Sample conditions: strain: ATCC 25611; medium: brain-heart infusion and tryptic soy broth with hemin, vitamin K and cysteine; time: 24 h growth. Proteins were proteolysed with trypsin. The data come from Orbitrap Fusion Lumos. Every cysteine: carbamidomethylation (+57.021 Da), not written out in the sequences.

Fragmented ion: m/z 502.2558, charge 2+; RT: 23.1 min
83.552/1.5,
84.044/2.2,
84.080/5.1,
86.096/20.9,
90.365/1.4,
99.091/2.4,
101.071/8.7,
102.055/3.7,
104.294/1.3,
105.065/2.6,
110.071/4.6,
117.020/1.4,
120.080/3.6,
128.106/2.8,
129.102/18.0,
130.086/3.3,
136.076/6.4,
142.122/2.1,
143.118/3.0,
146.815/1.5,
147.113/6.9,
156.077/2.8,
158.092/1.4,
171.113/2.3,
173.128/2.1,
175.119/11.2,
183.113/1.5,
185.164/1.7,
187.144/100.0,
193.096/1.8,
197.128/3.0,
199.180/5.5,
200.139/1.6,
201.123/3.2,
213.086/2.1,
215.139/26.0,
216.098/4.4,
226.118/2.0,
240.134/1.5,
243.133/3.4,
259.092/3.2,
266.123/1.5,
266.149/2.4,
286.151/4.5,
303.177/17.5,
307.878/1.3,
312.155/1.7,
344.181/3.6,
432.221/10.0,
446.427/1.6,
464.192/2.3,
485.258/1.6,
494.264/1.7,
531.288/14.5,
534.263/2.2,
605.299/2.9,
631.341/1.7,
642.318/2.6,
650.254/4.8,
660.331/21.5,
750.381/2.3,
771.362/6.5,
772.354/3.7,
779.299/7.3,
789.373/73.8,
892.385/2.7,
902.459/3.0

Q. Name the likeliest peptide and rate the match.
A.
1. TLEEVEQR - 0.99

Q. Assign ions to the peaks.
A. 175.119 y1, 303.177 y2, 432.221 y3, 531.288 y4, 266.149 y4(2+), 660.331 y5, 789.373 y6, 902.459 y7, 215.139 b2, 344.181 b3, 158.092 y1-NH3, 286.151 y2-NH3, 642.318 y5-H2O, 771.362 y6-H2O, 772.354 y6-NH3, 197.128 b2-H2O, 187.144 a2, 243.133 internal-LE, 259.092 internal-EE, 84.044 immonium E-H2O, 86.096 immonium L/I, 101.071 immonium Q, 102.055 immonium E
Looks chimeric with: LLEGEECR, 2+, precursor 503.24. Ions: 464.192 y3, 650.254 y5, 779.299 y6, 892.385 y7